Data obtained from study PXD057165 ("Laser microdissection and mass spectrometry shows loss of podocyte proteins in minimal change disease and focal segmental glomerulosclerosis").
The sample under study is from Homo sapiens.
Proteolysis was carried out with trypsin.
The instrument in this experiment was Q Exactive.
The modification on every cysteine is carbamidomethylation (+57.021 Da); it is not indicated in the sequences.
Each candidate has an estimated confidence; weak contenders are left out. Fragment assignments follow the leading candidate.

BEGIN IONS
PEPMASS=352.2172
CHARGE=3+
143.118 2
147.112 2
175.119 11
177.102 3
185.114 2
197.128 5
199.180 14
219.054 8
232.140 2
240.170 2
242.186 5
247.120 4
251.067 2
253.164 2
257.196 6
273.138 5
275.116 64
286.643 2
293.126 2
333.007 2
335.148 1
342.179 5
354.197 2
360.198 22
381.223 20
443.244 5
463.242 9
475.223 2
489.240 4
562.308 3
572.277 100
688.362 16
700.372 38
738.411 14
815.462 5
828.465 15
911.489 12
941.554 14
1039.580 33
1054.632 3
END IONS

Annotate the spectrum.
572.277 [y5]; 700.372 [y6]; 360.198 [y3]; 828.465 [y7]; 941.554 [y8]; 199.180 [a2]; 175.119 [y1]; 257.196 [internal-KK]; 242.186 [b4++]; 342.179 [y6-NH3++]; 1054.632 [precursor]; 286.643 [y5++]; 475.223 [y4]; 232.140 [y2]

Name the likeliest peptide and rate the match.
LLKKPDQGR (0.99)

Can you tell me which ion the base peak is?
Ion: y5. m/z: 572.277. Corresponds to the last 5 residues (PDQGR), charge 1+.

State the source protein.
Vacuolar protein sorting-associated protein 35 (VPS35, Q96QK1), residues 660 to 668.